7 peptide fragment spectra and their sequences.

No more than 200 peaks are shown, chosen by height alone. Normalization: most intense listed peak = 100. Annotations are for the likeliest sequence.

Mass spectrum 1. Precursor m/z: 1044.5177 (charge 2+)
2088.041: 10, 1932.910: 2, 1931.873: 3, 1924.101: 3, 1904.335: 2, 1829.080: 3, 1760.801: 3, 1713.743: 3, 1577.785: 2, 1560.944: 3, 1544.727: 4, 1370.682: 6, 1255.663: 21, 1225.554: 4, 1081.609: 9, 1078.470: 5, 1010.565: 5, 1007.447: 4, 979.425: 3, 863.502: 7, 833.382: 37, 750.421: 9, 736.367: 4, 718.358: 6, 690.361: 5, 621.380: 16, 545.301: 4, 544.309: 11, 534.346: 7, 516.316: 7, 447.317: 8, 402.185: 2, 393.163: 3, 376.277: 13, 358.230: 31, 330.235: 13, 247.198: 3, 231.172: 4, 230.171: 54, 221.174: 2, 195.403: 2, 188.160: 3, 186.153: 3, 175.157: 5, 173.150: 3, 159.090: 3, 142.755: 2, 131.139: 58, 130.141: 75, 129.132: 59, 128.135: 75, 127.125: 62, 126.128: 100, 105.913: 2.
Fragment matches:
* 126.13 = reporter ion
* 128.14 = reporter ion
* 130.14 = reporter ion
* 127.13 = reporter ion
* 129.13 = reporter ion
* 131.14 = reporter ion
* 230.17 = intact tag
* 833.38 = b4
* 358.23 = b1
* 1255.66 = y9
* 621.38 = y4
* 376.28 = y1
* 330.24 = a1
* 544.31 = b2
* 2088.04 = prec
* 750.42 = y5
* 1081.61 = y8
* 447.32 = y2
* 534.35 = y3
* 516.32 = a2
* 863.50 = y6
* 1370.68 = y10
* 718.36 = b3
* 1010.57 = y7
* 690.36 = a3
* 1078.47 = b6
* 1544.73 = y11
* 1225.55 = b7
* 1007.45 = b5
* 231.17 = intact tag M+1
* 393.16 = int C[+71.0371]AF
* 159.09 = immonium W
Likeliest peptide: [+229.1629]-QWC[+71.0371]N[+0.9840]C[+71.0371]AFLESSAK[+229.1629]
Confidence: secure, 99%
Precursor error: -0.6 ppm
Cleavages seen: 12 of 12

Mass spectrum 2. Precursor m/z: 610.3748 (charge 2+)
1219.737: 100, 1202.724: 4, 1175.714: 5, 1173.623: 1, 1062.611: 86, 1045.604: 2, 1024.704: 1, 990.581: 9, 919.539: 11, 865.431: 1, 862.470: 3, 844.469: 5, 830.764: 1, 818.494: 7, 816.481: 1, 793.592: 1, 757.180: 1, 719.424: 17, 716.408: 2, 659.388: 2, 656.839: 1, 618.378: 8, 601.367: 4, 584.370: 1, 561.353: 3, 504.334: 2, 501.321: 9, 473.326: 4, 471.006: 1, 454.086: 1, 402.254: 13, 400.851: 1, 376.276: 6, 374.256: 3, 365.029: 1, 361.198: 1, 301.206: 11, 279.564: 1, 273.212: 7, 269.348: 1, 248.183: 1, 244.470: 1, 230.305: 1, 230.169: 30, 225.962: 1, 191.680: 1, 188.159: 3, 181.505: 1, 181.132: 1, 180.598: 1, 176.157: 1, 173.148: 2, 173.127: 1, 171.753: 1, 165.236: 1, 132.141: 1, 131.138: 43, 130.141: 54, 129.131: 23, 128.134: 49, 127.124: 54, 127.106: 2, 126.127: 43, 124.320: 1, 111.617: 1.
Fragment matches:
* 1219.74 = prec
* 127.12 = reporter ion
* 130.14 = reporter ion
* 128.13 = reporter ion
* 126.13 = reporter ion
* 131.14 = reporter ion
* 230.17 = intact tag
* 129.13 = reporter ion
* 719.42 = y5
* 402.25 = b2
* 301.21 = b1
* 919.54 = y7
* 501.32 = b3
* 618.38 = y4
* 818.49 = y6
* 273.21 = a1
* 376.28 = y1
* 844.47 = b7
* 601.37 = prec-H2O^2
* 473.33 = a3
* 561.35 = y3
* 374.26 = a2
* 504.33 = y2
* 716.41 = b6
* 659.39 = b5
* 816.48 = a7
* 132.14 = reporter ion M+1
Likeliest peptide: [+229.1629]-ATVTGGQK[+229.1629]
Confidence: secure, 99%
Precursor error: +1.0 ppm
Cleavages seen: 7 of 7
Taxon: Mus musculus

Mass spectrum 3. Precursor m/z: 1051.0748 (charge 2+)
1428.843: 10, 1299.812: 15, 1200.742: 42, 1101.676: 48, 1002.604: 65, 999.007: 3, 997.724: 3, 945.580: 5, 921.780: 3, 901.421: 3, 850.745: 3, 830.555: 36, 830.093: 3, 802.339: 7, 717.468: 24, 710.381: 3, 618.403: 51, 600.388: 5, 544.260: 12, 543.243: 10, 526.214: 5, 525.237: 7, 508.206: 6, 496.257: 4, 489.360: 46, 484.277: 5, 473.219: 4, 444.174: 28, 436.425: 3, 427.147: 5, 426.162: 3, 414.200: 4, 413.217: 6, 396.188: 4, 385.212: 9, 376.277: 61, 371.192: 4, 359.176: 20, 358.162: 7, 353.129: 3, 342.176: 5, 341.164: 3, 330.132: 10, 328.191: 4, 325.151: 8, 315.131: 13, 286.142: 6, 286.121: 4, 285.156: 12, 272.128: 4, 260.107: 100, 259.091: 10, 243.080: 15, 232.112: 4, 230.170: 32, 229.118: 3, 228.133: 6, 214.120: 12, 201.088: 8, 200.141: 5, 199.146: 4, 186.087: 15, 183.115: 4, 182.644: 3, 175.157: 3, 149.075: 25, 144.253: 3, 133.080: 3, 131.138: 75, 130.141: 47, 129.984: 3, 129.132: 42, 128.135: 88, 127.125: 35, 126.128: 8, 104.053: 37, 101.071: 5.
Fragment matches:
* 260.11 = b2
* 128.14 = reporter ion
* 131.14 = reporter ion
* 1002.60 = y7
* 376.28 = y1
* 618.40 = y3
* 1101.68 = y8
* 130.14 = reporter ion
* 489.36 = y2
* 129.13 = reporter ion
* 1200.74 = y9
* 104.05 = immonium M
* 830.56 = y5
* 127.13 = reporter ion
* 230.17 = intact tag
* 444.17 = int NAEE
* 717.47 = y4
* 359.18 = b3
* 1299.81 = y10
* 243.08 = b2-NH3
* 186.09 = int NA
* 315.13 = int NAE
* 285.16 = int VNA
* 214.12 = int VN
* 544.26 = b5
* 330.13 = int AEE
* 1428.84 = y11
* 259.09 = int EE
* 385.21 = int VGDL
* 201.09 = int AE
* 126.13 = reporter ion
* 358.16 = int EEV
* 802.34 = b7
* 228.13 = int QV
* 286.14 = int GDL
* 413.22 = int QVNA
* 101.07 = immonium Q
* 945.58 = y6
* 200.14 = int QV-CO
* 342.18 = int QVN
* 600.39 = y3-H2O
* 414.20 = int VNAE
* 199.15 = int VV
* 473.22 = b4
* 232.11 = a2
* 371.19 = int VVGD
* 341.16 = b3-H2O
* 229.12 = int EV
Likeliest peptide: MQVNAEEVVVGDLVEIK[+229.1629]
Confidence: secure, 99%
Precursor error: +0.5 ppm
Cleavages seen: 15 of 16
Taxon: Mus musculus

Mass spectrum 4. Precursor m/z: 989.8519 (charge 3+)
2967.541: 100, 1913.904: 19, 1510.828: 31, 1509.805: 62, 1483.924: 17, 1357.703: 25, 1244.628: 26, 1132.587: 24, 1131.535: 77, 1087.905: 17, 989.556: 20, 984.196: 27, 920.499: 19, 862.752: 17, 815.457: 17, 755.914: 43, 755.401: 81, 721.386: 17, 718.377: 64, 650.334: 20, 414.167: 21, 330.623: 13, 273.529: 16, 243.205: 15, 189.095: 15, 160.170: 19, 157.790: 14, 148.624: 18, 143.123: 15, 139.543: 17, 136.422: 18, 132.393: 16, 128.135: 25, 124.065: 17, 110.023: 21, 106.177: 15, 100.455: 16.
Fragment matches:
* 2967.54 = prec
* 755.40 = y10^2
* 1131.54 = b9
* 718.38 = b4
* 1509.81 = y10
* 984.20 = prec-NH3^3
* 1244.63 = b10
* 128.14 = reporter ion
* 1357.70 = b11
* 650.33 = y8^2
Likeliest peptide: [+229.1629]-NSLC[+71.0371]PSGGN[+0.9840]ILTPLLQQDC[+71.0371]HQK[+229.1629]
Confidence: probable, 85%
Precursor error: -0.7 ppm
Cleavages seen: 6 of 21
Taxon: Mus musculus

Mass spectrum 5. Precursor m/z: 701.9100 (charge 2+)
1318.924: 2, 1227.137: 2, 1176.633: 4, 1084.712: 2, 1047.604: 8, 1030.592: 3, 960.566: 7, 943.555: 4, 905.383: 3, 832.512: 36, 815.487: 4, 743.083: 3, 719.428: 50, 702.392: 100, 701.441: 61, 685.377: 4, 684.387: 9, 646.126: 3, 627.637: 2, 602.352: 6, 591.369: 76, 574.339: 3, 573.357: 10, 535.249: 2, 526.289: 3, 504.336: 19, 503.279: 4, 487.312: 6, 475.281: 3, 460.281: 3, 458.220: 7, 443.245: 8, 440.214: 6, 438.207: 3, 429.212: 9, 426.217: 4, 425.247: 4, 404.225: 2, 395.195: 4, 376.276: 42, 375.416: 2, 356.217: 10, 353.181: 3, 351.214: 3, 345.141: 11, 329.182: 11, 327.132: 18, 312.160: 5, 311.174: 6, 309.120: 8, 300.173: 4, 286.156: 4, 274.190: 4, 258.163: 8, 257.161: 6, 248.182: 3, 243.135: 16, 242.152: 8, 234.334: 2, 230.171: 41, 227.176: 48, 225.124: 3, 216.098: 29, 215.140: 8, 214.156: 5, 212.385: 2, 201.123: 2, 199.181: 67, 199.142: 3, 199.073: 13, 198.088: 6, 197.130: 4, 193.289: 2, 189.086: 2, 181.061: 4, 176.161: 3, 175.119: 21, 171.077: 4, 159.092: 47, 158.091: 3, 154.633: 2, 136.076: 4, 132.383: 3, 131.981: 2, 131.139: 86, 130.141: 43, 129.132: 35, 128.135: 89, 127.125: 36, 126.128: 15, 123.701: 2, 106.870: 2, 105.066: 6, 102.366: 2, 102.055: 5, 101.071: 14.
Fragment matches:
* 128.14 = reporter ion
* 131.14 = reporter ion
* 591.37 = y3
* 199.18 = a2
* 719.43 = y4
* 227.18 = b2
* 130.14 = reporter ion
* 376.28 = y1
* 230.17 = intact tag
* 127.13 = reporter ion
* 832.51 = y5
* 129.13 = reporter ion
* 216.10 = int SQ
* 504.34 = y2
* 327.13 = int ESQ-H2O
* 243.14 = int LE
* 126.13 = reporter ion
* 101.07 = immonium Q
* 329.18 = int SQL
* 345.14 = int ESQ
* 573.36 = y3-H2O
* 356.22 = b3
* 684.39 = b6
* 443.25 = b4
* 1047.60 = y7
* 215.14 = int LE-CO
* 242.15 = int QL
* 960.57 = y6
* 198.09 = int SQ-H2O
* 487.31 = y2-NH3
* 311.17 = int SQL-H2O
* 102.06 = immonium E
* 214.16 = int QL-CO
* 1176.63 = y8
* 943.56 = y6-NH3
* 815.49 = y5-NH3
* 425.25 = b4-H2O
* 574.34 = y3-NH3
* 1030.59 = y7-NH3
* 225.12 = int LE-H2O
Likeliest peptide: LLESQLQSQK[+229.1629]
Confidence: secure, 99%
Precursor error: +1.7 ppm
Cleavages seen: 8 of 9
Taxon: Mus musculus

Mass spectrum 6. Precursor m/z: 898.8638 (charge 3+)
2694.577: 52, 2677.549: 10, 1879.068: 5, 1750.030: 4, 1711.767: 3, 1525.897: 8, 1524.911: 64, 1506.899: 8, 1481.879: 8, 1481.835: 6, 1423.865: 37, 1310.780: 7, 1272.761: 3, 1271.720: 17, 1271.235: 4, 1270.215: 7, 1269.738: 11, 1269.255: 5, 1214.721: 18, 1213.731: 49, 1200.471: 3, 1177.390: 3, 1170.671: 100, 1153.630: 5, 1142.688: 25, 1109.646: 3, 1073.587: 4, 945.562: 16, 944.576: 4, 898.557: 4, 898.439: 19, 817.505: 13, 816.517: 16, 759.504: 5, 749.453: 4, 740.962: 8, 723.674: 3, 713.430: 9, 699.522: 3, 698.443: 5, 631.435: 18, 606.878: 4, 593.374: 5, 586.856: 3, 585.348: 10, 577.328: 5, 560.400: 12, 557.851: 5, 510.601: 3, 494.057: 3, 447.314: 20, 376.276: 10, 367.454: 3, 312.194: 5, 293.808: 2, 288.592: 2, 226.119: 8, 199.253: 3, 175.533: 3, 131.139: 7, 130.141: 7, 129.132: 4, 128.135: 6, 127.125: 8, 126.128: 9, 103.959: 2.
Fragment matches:
* 1170.67 = y9
* 1524.91 = b10
* 2694.58 = prec
* 1213.73 = b7
* 1423.87 = b9
* 1142.69 = b6
* 447.31 = y2
* 631.44 = y4
* 1271.72 = y10
* 945.56 = y7
* 816.52 = y6
* 560.40 = y3
* 376.28 = y1
* 126.13 = reporter ion
* 226.12 = int PQ
* 127.13 = reporter ion
* 1506.90 = b10-H2O
* 1310.78 = b8
* 131.14 = reporter ion
* 130.14 = reporter ion
* 128.14 = reporter ion
* 1481.84 = y12
* 1879.07 = b13
* 1153.63 = y9-NH3
* 577.33 = y9-NH3^2
* 312.19 = int PIT
* 759.50 = y5
* 1750.03 = b12
* 129.13 = reporter ion
Likeliest peptide: [+229.1629]-LK[+229.1629]EQGQAPITPQQ[+0.9840]GQALAK[+229.1629]
Confidence: probable, 90%
Competing matches: [+229.1629]-LK[+229.1629]EQGQAPITPQ[+0.9840]QGQALAK[+229.1629] (outside chance, 5%)
Localization is not certain.
Precursor error: +0.4 ppm
Cleavages seen: 12 of 18
Taxon: Mus musculus

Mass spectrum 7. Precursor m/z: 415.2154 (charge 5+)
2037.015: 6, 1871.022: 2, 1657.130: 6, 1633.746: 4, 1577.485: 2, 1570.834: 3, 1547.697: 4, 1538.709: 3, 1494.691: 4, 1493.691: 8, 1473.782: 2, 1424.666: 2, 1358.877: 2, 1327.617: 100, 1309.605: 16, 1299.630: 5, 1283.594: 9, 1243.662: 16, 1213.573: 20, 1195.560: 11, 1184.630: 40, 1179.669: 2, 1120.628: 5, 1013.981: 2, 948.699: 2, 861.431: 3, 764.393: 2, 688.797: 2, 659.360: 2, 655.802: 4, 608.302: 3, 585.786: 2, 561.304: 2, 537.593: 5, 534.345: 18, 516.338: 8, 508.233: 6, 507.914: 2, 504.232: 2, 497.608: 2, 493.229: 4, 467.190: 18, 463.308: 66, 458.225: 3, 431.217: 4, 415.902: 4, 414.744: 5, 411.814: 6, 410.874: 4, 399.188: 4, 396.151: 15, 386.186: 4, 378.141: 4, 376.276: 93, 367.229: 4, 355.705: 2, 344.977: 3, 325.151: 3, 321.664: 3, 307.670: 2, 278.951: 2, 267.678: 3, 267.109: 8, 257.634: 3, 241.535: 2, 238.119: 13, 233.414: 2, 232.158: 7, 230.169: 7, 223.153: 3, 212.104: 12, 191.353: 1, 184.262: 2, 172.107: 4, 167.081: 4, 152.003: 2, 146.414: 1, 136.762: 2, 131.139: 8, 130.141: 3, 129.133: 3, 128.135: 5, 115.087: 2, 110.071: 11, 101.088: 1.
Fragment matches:
* 1327.62 = b12
* 376.28 = y1
* 463.31 = y2
* 1213.57 = b11
* 467.19 = b4
* 534.35 = y3
* 1309.61 = b12-H2O
* 396.15 = b3
* 212.10 = int NP
* 110.07 = immonium H
* 1195.56 = b11-H2O
* 516.34 = y3-H2O
* 131.14 = reporter ion
* 267.11 = b2
* 230.17 = intact tag
* 232.16 = y2^2
* 411.81 = prec-NH3^5
* 128.14 = reporter ion
* 655.80 = b12-NH3^2
* 378.14 = b3-H2O
* 223.15 = y2-H2O^2
* 130.14 = reporter ion
* 1538.71 = b14
* 129.13 = reporter ion
* 267.68 = y3^2
* 1424.67 = b13
Likeliest peptide: HEEAPGHRPTTNPNASK[+229.1629]
Confidence: secure, 99%
Precursor error: +0.4 ppm
Cleavages seen: 9 of 16
Taxon: Mus musculus

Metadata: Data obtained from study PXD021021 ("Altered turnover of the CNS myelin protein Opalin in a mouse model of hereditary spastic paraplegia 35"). Sample from Mus musculus. Proteolysis: trypsin. Instrument: LTQ Orbitrap Velos. Fragments with a clear isotope pattern were recalculated as singly charged ions.